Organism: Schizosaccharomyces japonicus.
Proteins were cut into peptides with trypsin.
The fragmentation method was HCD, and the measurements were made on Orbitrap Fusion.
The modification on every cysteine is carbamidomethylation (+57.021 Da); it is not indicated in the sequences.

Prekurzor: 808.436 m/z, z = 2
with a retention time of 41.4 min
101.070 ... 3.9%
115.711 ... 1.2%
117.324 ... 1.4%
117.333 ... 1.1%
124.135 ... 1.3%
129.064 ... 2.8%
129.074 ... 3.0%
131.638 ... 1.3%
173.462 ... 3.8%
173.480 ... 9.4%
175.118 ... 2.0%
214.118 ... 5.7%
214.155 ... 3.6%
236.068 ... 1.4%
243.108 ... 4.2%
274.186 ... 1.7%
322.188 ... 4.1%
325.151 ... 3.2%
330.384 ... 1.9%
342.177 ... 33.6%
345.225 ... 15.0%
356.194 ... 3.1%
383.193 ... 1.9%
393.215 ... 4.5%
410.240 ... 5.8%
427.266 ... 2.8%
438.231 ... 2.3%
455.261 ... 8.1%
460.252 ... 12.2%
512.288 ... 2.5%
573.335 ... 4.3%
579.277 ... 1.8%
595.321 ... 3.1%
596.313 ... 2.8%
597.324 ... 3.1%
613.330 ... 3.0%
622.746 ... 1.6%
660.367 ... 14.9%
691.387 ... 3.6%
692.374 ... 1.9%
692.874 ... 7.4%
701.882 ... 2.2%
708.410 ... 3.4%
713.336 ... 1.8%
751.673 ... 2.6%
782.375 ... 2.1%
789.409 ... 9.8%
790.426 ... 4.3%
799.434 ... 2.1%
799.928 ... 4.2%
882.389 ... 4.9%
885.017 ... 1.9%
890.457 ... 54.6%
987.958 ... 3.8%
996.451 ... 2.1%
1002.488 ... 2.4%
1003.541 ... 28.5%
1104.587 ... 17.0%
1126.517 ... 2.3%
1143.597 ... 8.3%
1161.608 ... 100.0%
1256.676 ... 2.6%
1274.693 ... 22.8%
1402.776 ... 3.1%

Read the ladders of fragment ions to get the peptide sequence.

In neutral form, the 2+ precursor at m/z 808.436 has a mass of 1614.857 Da.

Stepping through the y ions from the C-terminus, beginning from water plus a proton (19.018):
y1 175.118: +156.100 = R
y2 274.186: +99.068 = V
y3 345.225: +71.039 = A
y4 460.252: +115.027 = maybe D
y5 573.335: +113.083 = L/I
y6 660.367: +87.032 = S
y7 789.409: +129.042 = E
y8 890.457: +101.048 = T
y9 1003.541: +113.084 = L/I
y10 1104.587: +101.046 = T
y11 1161.608: +57.021 = G
y12 1274.693: +113.085 = L/I
Remaining mass between the last y ion and MH+: 341.17 = unidentified residues

b-ion ladder, read starting at the N-terminus, from a single proton (1.007):
b2 214.118: +213.111 = a gap that may be G + R, or N + V (this step gives no order)
b3 342.177: +128.059 = Q
b4 455.261: +113.084 = L/I
b5 512.288: +57.027 = G
b6 613.330: +101.042 = T

Partial sequence: [213.111]QLGTLTESL[115.027]AVR. Read L as L or I.

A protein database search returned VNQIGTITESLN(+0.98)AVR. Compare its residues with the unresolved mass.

Gap 213.111 -> VN (213.111)
Gap 115.027 -> N(+0.98) (115.027)
The whole peptide comes to 1614.858 Da, against 1614.857 measured.

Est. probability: 99%
What each peak is: 1161.61 (y11), 890.46 (y8), 342.18 (b3), 1003.54 (y9), 1274.69 (y12), 1104.59 (y10), 345.23 (y3), 660.37 (y6), 460.25 (y4), 789.41 (y7), 1143.60 (y11-H2O), 455.26 (b4), 692.87 (y13-H2O 2+), 214.12 (b2), 573.34 (y5), 243.11 (int NQ), 799.93 (precursor-NH3 2+), 101.07 (immonium Q), 708.41 (b7-H2O), 325.15 (b3-NH3), 356.19 (int NQI), 595.32 (b6-H2O), 613.33 (b6), 427.27 (a4), 1256.68 (y12-H2O), 512.29 (b5), 438.23 (b4-NH3), 701.88 (y13 2+), 799.43 (precursor-H2O 2+), 175.12 (y1), 274.19 (y2)